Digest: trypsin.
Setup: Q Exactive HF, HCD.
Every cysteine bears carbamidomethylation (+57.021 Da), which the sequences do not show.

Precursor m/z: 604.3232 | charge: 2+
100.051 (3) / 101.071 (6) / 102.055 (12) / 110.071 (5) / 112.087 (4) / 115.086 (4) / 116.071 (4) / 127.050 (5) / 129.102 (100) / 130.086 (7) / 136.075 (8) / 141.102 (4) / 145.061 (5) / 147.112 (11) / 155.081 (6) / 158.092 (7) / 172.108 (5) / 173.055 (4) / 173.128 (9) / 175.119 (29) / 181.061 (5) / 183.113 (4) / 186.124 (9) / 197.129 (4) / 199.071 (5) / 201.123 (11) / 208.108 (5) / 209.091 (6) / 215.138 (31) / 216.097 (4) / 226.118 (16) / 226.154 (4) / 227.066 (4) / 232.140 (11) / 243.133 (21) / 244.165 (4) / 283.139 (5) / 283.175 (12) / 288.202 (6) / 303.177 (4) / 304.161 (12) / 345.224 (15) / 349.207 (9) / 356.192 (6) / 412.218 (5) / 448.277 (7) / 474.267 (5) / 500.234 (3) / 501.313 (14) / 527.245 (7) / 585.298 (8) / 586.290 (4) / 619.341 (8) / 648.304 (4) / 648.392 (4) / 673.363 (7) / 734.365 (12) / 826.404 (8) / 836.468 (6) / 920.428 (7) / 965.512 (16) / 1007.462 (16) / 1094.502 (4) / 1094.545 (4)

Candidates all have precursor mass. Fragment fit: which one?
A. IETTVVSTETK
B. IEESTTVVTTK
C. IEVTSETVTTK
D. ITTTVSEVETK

B - IEESTTVVTTK.

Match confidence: 99%
Annotated peaks:
102.055 → E immonium
129.102 → y1-H2O
130.086 → y1-NH3
147.112 → y1
215.138 → a2
243.133 → b2
349.207 → y3
448.277 → y4
648.392 → y6
836.468 → y8
965.512 → y9
1094.545 → y10